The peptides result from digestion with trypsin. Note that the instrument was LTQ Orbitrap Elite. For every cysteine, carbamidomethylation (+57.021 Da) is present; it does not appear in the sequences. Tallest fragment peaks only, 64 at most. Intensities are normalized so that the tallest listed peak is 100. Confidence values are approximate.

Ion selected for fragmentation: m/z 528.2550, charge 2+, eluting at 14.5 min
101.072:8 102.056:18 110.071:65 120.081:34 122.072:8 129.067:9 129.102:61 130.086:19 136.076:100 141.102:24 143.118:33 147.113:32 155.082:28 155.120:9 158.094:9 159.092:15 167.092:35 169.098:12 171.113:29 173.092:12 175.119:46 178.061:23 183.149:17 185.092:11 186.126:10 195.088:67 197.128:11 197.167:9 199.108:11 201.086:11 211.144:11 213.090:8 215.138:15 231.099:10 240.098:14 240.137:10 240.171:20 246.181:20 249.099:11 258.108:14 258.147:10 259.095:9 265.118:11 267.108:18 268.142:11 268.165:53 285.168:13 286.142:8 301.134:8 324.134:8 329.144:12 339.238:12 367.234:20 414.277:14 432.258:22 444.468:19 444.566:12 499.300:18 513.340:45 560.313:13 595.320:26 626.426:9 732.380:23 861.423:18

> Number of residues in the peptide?
The peptide has 9 residues.

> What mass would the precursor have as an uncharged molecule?
M = (m/z − 1.00728) × 2 = 1054.495 Da.

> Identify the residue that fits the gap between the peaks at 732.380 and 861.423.
Difference 129.043, in line with glutamate (E) (residue mass 129.043).

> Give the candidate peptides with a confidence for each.
GHEHYSVAR
Assignment confidence: confident

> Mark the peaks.
immonium Y: 136.08
b2: 195.09
immonium H: 110.07
y1: 175.12
a2: 167.09
y5: 595.32
y6: 732.38
y4: 432.26
immonium E: 102.06
y7: 861.42
b4(2+): 231.10
SVA internal: 258.15
SVA-H2O internal: 240.14
y1-NH3: 158.09
b3: 324.13

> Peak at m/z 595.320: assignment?
At m/z 595.320: y5, corresponding to the last 5 residues (YSVAR), charge 1+.

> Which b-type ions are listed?
b2, b3 and b4.

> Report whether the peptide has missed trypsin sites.
It has none.

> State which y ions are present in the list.
y1, y4, y5, y6 and y7.